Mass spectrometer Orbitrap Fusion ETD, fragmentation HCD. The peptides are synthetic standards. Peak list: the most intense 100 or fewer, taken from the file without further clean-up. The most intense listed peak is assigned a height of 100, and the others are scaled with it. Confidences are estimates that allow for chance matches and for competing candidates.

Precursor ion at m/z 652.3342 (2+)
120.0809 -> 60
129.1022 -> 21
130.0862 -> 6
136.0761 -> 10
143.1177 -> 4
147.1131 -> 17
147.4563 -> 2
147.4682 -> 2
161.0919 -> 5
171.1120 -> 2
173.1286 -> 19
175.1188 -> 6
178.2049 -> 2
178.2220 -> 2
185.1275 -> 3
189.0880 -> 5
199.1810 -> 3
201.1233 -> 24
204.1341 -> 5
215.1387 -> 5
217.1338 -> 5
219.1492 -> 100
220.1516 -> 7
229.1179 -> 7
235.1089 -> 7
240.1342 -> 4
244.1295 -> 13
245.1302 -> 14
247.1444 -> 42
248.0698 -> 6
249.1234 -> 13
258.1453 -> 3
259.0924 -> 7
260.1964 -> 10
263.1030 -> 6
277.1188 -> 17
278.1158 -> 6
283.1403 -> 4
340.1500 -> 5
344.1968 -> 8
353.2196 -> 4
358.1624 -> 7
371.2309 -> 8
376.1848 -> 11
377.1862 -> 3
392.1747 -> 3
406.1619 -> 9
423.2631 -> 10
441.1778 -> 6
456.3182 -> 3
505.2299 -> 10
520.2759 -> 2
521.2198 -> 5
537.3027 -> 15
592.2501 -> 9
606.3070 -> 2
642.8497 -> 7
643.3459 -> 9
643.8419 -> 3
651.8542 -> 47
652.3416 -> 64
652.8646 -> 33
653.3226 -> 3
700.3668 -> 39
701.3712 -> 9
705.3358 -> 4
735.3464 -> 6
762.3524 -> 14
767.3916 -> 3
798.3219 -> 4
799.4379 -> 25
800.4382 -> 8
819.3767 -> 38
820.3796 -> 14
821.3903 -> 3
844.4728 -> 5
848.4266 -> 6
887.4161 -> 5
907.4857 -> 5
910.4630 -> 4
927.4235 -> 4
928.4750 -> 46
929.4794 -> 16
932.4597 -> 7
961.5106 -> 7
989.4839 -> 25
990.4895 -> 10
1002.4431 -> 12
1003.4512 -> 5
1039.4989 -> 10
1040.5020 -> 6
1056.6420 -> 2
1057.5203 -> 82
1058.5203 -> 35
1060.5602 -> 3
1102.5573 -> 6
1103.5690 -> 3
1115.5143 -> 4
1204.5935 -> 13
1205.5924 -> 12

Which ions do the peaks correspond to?
120.08,Imm-F
129.10,y_1-H2O
130.09,y_1-NH3
136.08,Imm-Y
147.11,y_1
201.12,int(EV-CO)
219.15,a_2
220.15,a_2 isotope
229.12,int(EV)
247.14,b_2
249.12,int(FE-CO)
259.09,int(EE)
260.20,y_2
277.12,int(FE)
278.12,int(YN)
340.15,int(EEV-H2O)
358.16,int(EEV)
376.18,b_3
377.19,int(VYN)
406.16,int(FEE)
423.26,y_3
441.18,int(YNY)
505.23,b_4
520.28,y_4-NH3
521.22,int(EEVY)
537.30,y_4
652.34,precursor(2+)
700.37,y_5
701.37,y_5 isotope
799.44,y_6
800.44,y_6 isotope
910.46,y_7-H2O
928.48,y_7
929.48,y_7 isotope
1039.50,y_8-H2O
1040.50,y_8-H2O isotope
1057.52,y_8
1058.52,y_8 isotope
1204.59,y_9
1205.59,y_9 isotope

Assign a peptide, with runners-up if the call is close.
1) VFEEVYNYLK 99%

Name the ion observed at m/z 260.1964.
That's y_2 at m/z 260.1964, in other words the last 2 residues (LK), charge 1+.